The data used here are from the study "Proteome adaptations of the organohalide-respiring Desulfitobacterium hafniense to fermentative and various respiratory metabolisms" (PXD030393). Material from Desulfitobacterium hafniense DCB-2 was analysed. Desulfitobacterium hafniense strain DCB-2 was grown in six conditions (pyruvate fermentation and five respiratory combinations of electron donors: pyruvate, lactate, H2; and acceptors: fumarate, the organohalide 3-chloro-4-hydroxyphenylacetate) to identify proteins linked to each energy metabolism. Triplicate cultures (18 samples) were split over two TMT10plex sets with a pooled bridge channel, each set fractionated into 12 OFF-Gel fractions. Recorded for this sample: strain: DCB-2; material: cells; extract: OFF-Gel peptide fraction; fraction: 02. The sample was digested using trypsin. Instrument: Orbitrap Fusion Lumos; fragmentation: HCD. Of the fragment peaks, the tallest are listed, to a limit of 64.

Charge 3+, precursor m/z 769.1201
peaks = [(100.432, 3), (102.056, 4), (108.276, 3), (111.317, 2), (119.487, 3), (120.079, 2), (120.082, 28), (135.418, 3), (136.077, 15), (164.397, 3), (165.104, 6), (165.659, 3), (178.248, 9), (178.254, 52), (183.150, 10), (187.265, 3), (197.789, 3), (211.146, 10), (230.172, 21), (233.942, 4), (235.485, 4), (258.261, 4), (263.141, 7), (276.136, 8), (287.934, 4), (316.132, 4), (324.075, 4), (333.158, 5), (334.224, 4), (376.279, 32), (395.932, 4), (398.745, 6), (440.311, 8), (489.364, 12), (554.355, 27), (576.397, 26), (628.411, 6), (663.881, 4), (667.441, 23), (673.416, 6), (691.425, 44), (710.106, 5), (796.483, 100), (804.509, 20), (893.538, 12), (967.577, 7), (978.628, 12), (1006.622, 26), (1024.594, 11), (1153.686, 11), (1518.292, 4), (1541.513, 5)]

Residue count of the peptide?
It contains 16 residues.

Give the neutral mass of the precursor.
Result 2304.338 Da; calc: (m/z − 1.00728) × 3.

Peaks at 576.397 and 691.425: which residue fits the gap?
The residue mass of aspartate (D) is 115.027, which matches the gap of 115.028.

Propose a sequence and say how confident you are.
(tmt)-PINLEPIFQGYIDSLK(tmt) [near certain, 99%]

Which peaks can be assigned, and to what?
mz,ion
102.056,immonium E
120.082,immonium F
136.077,immonium Y
183.150,internal PI-CO
211.146,internal PI
230.172,cleaved tag
276.136,internal FQ
333.158,internal FQG
376.279,y1
440.311,b2
489.364,y2
554.355,b3
576.397,y3
667.441,b4
673.416,y4-H2O
691.425,y4
796.483,b5
804.509,y5
893.538,b6
967.577,y6
978.628,a7
1006.622,b7
1024.594,y7
1153.686,b8